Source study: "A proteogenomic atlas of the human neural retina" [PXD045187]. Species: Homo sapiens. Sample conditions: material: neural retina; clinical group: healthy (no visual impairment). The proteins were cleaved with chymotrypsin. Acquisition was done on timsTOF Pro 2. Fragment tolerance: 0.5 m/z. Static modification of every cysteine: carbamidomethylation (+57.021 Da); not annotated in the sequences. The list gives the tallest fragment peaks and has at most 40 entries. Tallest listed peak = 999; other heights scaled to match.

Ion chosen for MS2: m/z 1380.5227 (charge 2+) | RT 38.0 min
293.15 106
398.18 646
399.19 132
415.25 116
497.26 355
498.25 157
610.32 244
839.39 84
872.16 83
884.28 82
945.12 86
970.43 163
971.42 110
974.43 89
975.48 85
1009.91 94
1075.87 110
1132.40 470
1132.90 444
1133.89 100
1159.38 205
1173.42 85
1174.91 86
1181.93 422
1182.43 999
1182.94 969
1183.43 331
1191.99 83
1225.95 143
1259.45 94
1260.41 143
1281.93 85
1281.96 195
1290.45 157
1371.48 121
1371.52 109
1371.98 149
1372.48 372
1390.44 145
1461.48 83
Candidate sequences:
1. TGEGM[Oxidation]DEM[Oxidation]EFTEAESNMNDLVSEY, 90%
Mods: oxidation on M5 and oxidation on M8; Elemental formula: C111H166N26O50S3; Monoisotopic mass: 2759.0408 Da; Mass error: -3.6 ppm; Bond coverage: 7 of 23; Residues whose order the peaks leave open: T1-F10, E12-N16, N18-D19, S22-Y24
Matched peaks: 293.15 (y(2)-H2O), 398.18 (y(3)), 399.19 (y(3) isotope), 497.26 (y(4)), 498.25 (y(4) isotope), 610.32 (y(5)), 839.39 (y(7)), 970.43 (y(8)), 971.42 (y(8) isotope), 1159.38 (b(10)), 1260.41 (b(11)), 1372.48 (precursor-NH3^2+)